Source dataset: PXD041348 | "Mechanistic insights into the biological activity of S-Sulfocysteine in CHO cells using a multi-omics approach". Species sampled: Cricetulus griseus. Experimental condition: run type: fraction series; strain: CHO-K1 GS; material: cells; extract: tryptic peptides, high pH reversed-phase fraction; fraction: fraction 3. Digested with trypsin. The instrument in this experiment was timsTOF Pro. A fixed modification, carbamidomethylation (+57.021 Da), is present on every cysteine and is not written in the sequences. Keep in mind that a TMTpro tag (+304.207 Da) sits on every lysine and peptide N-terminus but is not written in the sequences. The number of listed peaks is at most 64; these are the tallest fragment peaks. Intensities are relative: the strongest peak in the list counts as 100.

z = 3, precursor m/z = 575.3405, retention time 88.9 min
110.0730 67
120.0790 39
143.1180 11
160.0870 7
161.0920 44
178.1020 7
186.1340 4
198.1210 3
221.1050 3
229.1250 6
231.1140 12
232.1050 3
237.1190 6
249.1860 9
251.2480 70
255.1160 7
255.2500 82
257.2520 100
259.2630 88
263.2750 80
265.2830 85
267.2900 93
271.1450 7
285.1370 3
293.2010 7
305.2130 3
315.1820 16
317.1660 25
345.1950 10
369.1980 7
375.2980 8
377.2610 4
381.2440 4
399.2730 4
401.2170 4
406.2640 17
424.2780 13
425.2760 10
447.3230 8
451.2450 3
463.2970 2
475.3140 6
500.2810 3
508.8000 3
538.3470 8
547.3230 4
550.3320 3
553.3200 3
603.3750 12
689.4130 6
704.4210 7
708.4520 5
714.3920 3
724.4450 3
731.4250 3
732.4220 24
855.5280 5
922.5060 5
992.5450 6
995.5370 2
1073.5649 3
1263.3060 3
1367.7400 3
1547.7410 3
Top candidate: GIQEHFGLSK [high]
Chemical formula: C66[13C]14H128N16[15N]4O21; Share of listed intensity explained: 17%; Bond coverage: 7 of 9; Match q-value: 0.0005; Neutral mass: 1723.000 Da
Matched peaks: y2+ (538.3470) | y4+ (708.4520) | y5+ (855.5280) | b2+ (475.3140) | b3+ (603.3750) | b4+ (732.4220) | b7+ (1073.5649) | a2+ (447.3230) | a4+ (704.4210) | imm. H (110.0730) | imm. F (120.0790) | intact tag (305.2130)